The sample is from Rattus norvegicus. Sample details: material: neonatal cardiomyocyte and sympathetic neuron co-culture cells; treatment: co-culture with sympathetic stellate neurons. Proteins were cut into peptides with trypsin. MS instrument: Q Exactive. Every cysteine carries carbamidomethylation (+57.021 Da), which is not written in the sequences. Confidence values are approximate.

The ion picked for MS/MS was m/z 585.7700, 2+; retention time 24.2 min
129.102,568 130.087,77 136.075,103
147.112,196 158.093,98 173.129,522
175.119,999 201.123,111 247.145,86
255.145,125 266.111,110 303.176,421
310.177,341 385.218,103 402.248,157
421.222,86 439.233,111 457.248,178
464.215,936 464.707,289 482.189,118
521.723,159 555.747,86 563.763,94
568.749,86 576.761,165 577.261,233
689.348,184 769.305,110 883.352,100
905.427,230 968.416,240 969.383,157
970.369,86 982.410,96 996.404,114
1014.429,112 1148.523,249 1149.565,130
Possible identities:
- KDSETGENIR with a sodium ion in place of a proton (+21.982 Da) (unlocalised) (good)
From protein: Stress-70 protein, mitochondrial (Hspa9, P48721)
Explained peaks:
  158.093 y1-17
  175.119 y1
  266.111 b2
  385.218 y3-17
  402.248 y3
  482.189 b4
  521.723 y9^2+
  576.761 precursor-18^2+
  577.261 precursor-17^2+
  689.348 y6
  769.305 b7
  883.352 b8
  905.427 y8